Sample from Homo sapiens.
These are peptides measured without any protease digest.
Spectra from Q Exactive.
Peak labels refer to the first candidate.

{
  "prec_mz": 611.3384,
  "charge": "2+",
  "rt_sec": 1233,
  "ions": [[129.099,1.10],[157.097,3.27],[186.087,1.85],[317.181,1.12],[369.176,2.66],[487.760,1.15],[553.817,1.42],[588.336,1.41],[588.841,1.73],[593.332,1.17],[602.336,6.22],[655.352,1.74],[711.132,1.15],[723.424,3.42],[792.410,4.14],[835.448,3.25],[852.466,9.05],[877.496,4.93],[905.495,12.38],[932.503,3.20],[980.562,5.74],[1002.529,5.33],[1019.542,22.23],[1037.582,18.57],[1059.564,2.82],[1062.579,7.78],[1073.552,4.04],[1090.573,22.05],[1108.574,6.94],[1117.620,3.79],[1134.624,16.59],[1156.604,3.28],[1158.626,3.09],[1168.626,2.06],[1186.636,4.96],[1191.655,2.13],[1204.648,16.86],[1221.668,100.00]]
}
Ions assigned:
- 317.181: y_3 +NAL
- 723.424: y_6 +RHL
- 852.466: y_7 +E
- 980.562: y_8 +K
- 1037.582: y_9 +G
- 655.352: b_6
- 792.410: b_7 +H
- 905.495: b_8 +L
- 1019.542: b_9 +N
- 1090.573: b_10 +A
- 835.448: y_7-NH3
- 1073.552: b_10-NH3
- 157.097: a_2
- 877.496: a_8
- 1062.579: a_10
- 602.336: parent-H2O 2+
- 1221.668: parent
- 186.087: NA internal
Rank 1: SPGKERHLNAL
Conf.: 99%
Alternatives: none in contention
Elemental formula: C52H88N18O16; Bond coverage: 9 of 10; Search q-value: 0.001; Protein match: Nucleolar pre-ribosomal-associated protein 1 (URB1, O60287); Taxon: Homo sapiens; Order taken from the database: S1-P2